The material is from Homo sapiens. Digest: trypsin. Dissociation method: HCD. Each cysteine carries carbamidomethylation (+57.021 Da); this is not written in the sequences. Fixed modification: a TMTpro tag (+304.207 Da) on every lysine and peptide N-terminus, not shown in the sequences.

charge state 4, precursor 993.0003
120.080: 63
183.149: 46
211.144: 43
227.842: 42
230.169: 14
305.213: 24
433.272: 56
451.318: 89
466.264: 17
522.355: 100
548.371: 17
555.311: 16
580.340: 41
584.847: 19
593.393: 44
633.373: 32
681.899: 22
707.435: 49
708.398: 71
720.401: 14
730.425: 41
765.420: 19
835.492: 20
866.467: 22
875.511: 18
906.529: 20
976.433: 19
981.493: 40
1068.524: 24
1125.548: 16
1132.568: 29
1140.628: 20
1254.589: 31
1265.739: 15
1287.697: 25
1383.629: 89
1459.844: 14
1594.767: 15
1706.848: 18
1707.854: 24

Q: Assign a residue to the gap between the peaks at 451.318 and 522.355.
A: The gap is 71.037, which matches alanine (A), residue mass 71.037.

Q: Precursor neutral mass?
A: Subtract 1.00728 from the m/z and multiply the result by 4: 3967.972 Da.

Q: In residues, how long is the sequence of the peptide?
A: 32 residues.

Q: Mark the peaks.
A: y1+ +K (451.318), y2+ +A (522.355), y3+ +A (593.393), y4+ +N (707.435), y5+ +Q (835.492), y6+ +A (906.529), y8+ +FS (1140.628), y9+ +F (1287.697), b1+ +Q (433.272), b2+ +F (580.340), b3+ +Q (708.398), b4+ +G (765.420), b5+ +T (866.467), b6+ +D (981.493), b7+ +S (1068.524), b8+ +G (1125.548), b9+ +E (1254.589), b10+ +E (1383.629), b13+ +PLL (1706.848), int. PL-CO (183.149), int. PL (211.144), F immonium (120.080), cleaved tag (305.213), b13+ isotope (1707.854)

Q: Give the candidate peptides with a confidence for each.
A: QFQGTDSGEEPLLPTSESFGGNVFFSAQNAAK (99%)